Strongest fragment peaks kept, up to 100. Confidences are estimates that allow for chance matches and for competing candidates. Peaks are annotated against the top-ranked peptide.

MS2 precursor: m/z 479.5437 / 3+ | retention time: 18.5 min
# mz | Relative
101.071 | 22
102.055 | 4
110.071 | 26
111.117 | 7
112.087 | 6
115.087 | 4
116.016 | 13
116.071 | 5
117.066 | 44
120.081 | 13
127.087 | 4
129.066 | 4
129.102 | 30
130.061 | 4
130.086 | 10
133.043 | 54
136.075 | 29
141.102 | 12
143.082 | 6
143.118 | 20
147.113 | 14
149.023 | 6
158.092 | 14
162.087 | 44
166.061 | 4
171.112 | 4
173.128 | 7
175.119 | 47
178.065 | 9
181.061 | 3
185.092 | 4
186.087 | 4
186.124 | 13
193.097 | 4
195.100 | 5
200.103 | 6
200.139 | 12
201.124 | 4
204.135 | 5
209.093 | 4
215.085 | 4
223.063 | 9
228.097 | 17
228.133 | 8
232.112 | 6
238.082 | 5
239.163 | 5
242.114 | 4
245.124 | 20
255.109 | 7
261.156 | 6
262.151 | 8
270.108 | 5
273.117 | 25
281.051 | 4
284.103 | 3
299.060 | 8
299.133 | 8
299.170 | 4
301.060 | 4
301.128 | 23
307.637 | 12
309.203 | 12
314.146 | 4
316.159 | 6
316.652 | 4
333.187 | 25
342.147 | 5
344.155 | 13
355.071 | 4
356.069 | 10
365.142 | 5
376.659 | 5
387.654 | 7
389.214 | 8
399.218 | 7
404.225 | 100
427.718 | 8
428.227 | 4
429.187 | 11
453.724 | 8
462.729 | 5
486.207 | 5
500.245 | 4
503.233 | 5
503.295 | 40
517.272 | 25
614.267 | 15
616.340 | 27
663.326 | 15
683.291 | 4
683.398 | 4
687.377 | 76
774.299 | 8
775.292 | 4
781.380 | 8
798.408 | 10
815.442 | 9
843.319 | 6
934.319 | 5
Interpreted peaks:
175.119	y1
262.151	y2
333.187	y3
404.225	y4
503.295	y5
663.326	y6
301.128	b2
429.187	b3
486.207	b4
614.267	b5
307.637	b5^2+
774.299	b6
387.654	b6^2+
934.319	b7
158.092	y1-NH3
245.124	y2-NH3
316.159	y3-NH3
314.146	int. QGQ
101.071	immonium Q
110.071	immonium H
112.087	immonium R-NH3
133.043	immonium C(cam)
136.075	immonium Y
Peptide call: YHQGQC[Carbamidomethyl]C[Carbamidomethyl]VAASR 99%
Modified residues: carbamidomethylation on C6 and carbamidomethylation on C7 | Formula: C57H89N21O19S2 | Precursor error: +0.5 ppm | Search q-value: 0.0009 | Peptide ends: one end was not made by the enzyme | Order not shown by the fragments: Y1-H2

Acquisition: Sample conditions: genotype: wild type; material: liver. The protease here was trypsin. MS/MS fragmentation: HCD.